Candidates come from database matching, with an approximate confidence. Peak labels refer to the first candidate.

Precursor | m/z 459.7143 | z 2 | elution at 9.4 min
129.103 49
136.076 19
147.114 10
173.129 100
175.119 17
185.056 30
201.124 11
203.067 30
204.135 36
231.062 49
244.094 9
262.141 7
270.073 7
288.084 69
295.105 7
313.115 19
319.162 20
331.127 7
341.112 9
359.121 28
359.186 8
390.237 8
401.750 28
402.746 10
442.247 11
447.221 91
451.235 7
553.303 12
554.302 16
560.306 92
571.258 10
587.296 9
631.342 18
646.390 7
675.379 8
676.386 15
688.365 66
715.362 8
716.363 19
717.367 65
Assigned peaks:
m/z 129.103: y1-H2O+
m/z 147.114: y1+
m/z 203.067: a2+
m/z 204.135: y2+
m/z 231.062: b2+
m/z 244.094: int(DGA)
m/z 270.073: b3-H2O+
m/z 288.084: b3+
m/z 319.162: y3+
m/z 331.127: a4+
m/z 341.112: b4-H2O+
m/z 359.121: b4+
m/z 447.221: y5+
m/z 560.306: y6+
m/z 631.342: y7+
m/z 688.365: y8+
First choice: DDGALGADGK (confident, 99%)
PTMs: none
Formula: C36H59N11O17
Calculated monoisotopic mass: 917.4090 Da
Mass error: +5.4 ppm
Share of listed intensity explained: 57%
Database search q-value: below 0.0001
From protein: Porin (DVU_0799, Q72DY0)
Location: 91-100
Order not fixed by the main ion series: G6-A7

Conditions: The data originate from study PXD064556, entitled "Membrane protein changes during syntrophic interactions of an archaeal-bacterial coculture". The study covers Nitratidesulfovibrio vulgaris str. Hildenborough and Methanococcus maripaludis S2. The peptides result from digestion with trypsin. Spectra from Orbitrap Exploris 480, fragmentation method HCD.